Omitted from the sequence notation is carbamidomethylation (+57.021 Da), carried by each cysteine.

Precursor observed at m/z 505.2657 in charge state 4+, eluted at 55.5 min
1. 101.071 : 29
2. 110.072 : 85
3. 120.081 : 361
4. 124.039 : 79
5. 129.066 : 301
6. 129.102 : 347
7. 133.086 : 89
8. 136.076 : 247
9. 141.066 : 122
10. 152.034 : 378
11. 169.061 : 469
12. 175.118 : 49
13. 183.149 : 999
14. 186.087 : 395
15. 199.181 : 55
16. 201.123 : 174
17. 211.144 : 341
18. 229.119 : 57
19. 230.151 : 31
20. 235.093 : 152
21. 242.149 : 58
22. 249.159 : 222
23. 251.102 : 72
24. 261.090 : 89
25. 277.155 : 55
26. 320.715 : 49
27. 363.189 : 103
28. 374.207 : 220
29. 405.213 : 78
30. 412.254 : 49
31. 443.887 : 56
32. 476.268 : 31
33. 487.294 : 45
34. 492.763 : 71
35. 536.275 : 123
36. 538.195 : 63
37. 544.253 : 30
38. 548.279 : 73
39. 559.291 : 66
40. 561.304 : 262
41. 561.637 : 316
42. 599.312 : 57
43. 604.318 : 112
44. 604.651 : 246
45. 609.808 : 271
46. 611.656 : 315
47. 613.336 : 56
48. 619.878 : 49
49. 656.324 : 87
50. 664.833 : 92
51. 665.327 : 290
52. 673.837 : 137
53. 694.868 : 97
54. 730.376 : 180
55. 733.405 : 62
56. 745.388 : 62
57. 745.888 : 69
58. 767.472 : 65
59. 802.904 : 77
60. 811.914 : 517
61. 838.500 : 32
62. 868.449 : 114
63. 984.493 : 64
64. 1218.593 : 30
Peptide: GQPIYIQFSNHKELKTD [almost certain]
Modifications: none; Chemical formula: C91H140N24O28; Theoretical neutral mass: 2017.0269 Da; Backbone bonds with an ion: 12 of 16; Protein: Polypyrimidine tract-binding protein 1 (PTBP1, P26599); Location: 123-139; Organism: Homo sapiens; Measured neutral mass: 2017.034 Da; Residues whose order the peaks leave open: G1-Q2, N10-H11, K12-E13, T16-D17
Explained peaks:
183.15	internal PI-CO
811.91	y13²⁺
169.06	b2-NH3
186.09	b2
120.08	immonium F
211.14	internal PI
611.66	y15³⁺
665.33	y11-NH3²⁺
609.81	y10²⁺
136.08	immonium Y
249.16	internal IY-CO
374.21	internal PIY
730.38	y12²⁺
235.09	y2
673.84	y11²⁺
536.28	y9²⁺
868.45	y14²⁺
363.19	y3
664.83	y11-H2O²⁺
110.07	immonium H
405.21	internal YIQ
802.90	y13-H2O²⁺
492.76	y8²⁺
559.29	b5
984.49	y8
733.41	y6
242.15	internal IQ
277.16	internal IY
487.29	internal PIYI
476.27	y4
230.15	internal KT
1218.59	y10
101.07	immonium Q

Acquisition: Sample origin: Homo sapiens. Sample details: clinical group: acute myeloid leukemia; method: Q Exactive LC-MS/MS. Precursor fragmentation: HCD.